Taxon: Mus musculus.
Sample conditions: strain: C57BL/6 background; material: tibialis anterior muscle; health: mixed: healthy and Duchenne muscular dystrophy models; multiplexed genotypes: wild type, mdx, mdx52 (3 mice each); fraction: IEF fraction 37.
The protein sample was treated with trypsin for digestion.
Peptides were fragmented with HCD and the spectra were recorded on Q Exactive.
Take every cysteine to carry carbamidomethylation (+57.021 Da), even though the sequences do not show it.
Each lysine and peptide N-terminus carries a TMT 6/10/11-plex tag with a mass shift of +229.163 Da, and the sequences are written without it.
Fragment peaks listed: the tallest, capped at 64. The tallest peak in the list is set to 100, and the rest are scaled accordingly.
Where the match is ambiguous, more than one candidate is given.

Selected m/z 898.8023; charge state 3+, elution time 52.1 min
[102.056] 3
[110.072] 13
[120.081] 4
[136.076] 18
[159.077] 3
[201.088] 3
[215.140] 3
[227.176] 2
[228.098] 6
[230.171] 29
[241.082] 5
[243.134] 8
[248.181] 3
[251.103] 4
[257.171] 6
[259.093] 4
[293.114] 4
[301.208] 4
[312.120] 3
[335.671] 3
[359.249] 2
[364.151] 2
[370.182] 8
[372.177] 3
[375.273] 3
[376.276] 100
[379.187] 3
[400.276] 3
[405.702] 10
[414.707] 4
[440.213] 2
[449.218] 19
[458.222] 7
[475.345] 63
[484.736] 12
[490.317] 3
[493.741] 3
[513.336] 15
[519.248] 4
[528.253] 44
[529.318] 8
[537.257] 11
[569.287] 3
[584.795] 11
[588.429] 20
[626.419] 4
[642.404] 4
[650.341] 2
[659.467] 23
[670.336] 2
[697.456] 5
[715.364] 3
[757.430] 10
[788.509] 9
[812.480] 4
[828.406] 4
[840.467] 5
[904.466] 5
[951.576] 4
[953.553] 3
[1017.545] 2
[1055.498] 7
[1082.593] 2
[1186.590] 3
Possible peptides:
  H(ox)GETSASASLLEEADYEALVK, 70%
  another sequence or form, 30%
Observed mass: 2693.385 Da
Fragment annotation:
| m/z | ion |
|---|---|
| 102.056 | Imm-E |
| 110.072 | Imm-H |
| 136.076 | Imm-Y |
| 159.077 | int(SA) |
| 201.088 | int(EA) |
| 215.140 | int(LE-CO) |
| 227.176 | int(LL) |
| 230.171 | tag ion |
| 241.082 | int(EE-H2O) |
| 243.134 | int(LE) |
| 259.093 | int(EE) |
| 293.114 | int(YE) |
| 335.671 | b4²⁺ |
| 359.249 | y1-NH3 |
| 364.151 | int(YEA) |
| 370.182 | b5-H2O²⁺ |
| 372.177 | int(LEE) |
| 376.276 | y1 |
| 379.187 | b5²⁺ |
| 405.702 | b6-H2O²⁺ |
| 414.707 | b6²⁺ |
| 449.218 | b7-H2O²⁺ |
| 458.222 | b7²⁺ |
| 475.345 | y2 |
| 484.736 | b8-H2O²⁺ |
| 493.741 | b8²⁺ |
| 528.253 | b9-H2O²⁺ |
| 537.257 | b9²⁺ |
| 569.287 | b3 |
| 584.795 | b10-H2O²⁺ |
| 588.429 | y3 |
| 650.341 | b11²⁺ |
| 659.467 | y4 |
| 670.336 | b4 |
| 788.509 | y5 |
| 828.406 | b6 |
| 951.576 | y6 |
| 1055.498 | b9-H2O |
| 1186.590 | b10 |